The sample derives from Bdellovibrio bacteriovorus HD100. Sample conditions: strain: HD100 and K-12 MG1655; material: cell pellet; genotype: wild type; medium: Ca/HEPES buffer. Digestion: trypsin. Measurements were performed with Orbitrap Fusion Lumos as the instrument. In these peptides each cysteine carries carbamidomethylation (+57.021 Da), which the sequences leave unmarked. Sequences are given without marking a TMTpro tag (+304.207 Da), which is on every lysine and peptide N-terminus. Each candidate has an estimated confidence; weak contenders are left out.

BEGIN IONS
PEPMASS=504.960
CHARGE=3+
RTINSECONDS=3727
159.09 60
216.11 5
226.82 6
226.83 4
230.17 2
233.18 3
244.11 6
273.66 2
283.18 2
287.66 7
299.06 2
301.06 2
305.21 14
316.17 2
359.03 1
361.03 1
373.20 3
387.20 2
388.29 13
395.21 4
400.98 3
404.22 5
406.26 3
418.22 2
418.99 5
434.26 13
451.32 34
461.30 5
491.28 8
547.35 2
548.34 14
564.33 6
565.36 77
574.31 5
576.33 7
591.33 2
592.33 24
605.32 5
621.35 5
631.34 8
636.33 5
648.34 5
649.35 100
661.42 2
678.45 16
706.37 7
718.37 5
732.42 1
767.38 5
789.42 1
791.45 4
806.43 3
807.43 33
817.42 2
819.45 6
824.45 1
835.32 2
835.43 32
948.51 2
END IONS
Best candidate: EGTGWLNK - very high, 99%
PTMs: only the fixed ones | Formula: C56[13C]14H111N13[15N]4O19 | Intensity explained: 78% | Backbone bonds with an ion: 7 of 7 | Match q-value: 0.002 | Protein: NADH-quinone oxidoreductase subunit F (nuoF, Q6MIR7)
Fragment annotation:
- W immonium, 159.09
- internal GW-CO, 216.11
- internal GW, 244.11
- y2++, 283.18
- whole tag, 305.21
- a1, 406.26
- b1, 434.26
- y1, 451.32
- b2, 491.28
- y2-H2O, 547.35
- y2-NH3, 548.34
- a3, 564.33
- y2, 565.36
- b3-H2O, 574.31
- b3, 592.33
- a4, 621.35
- b4-H2O, 631.34
- b4, 649.35
- y3-NH3, 661.42
- y3, 678.45
- a5, 807.43
- b5-H2O, 817.42
- b5, 835.43
- b6, 948.51